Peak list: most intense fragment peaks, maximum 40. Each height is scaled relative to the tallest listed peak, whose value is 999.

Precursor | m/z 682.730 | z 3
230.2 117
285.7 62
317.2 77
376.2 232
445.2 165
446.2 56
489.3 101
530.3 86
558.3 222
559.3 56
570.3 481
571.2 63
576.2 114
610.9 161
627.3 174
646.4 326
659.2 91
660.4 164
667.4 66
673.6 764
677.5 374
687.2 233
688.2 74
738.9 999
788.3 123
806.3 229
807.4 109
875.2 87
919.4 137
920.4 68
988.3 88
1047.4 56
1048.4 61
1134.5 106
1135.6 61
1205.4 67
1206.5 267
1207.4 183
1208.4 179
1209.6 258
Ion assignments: 376.2 is y1 | 570.3 is y3 | 285.7 is y3++ | 627.3 is y4 | 610.9 is b10++ | 646.4 is b11++ | 738.9 is b13++ | 571.2 is y3 M+1
Top candidate: [TMT6plex]-QAPPPSQTLAAQGPPK[TMT6plex] (0.90)
Monoisotopic mass: 2045.1675 Da
Matched intensity: 34%
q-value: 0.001
Observed mass: 2045.168 Da

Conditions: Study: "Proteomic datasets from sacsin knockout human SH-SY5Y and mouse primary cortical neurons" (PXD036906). This sample is of Mus musculus origin. Proteins were subjected to digestion with trypsin. Fragmented using CID. The fragment scans are low resolution (about ±0.5 m/z).